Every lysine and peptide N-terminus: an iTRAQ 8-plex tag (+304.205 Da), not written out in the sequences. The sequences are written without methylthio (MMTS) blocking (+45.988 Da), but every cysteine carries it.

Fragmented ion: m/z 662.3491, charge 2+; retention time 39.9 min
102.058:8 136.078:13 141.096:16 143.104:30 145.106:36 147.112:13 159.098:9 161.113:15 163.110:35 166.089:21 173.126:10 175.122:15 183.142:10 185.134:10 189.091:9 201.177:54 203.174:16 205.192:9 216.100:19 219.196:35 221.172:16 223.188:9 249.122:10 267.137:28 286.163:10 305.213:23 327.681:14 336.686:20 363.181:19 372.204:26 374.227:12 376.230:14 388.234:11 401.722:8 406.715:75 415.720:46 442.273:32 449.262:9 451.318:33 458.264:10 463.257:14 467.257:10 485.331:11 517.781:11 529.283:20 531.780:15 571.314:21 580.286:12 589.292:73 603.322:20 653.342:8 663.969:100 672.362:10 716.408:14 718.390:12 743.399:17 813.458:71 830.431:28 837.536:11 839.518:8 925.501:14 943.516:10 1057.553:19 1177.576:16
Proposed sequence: HETASINTF, 99%
PTMs: only the fixed ones; Monoisotopic mass: 1322.6773 Da; Precursor mass error: +4.8 ppm; Explained intensity: 31%; Cleavages seen: 8 of 8; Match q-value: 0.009; Measured neutral mass: 1322.684 Da; Order taken from the database: none
Annotated peaks: 166.089 (y1); 249.122 (y2-H2O); 267.137 (y2); 305.213 (cleaved tag); 372.204 (b4++); 406.715 (b5-H2O++); 415.720 (b5++); 442.273 (b1); 463.257 (b6-H2O++); 529.283 (b7++); 571.314 (b2); 653.342 (precursor-H2O++); 672.362 (b3); 743.399 (b4); 830.431 (b5); 925.501 (b6-H2O); 943.516 (b6); 1057.553 (b7)

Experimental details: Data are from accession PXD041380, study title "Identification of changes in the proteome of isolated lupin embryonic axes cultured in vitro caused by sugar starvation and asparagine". Species in the dataset: Lupinus albus and Lupinus mutabilis. For digestion, trypsin was used. Spectra from Q Exactive.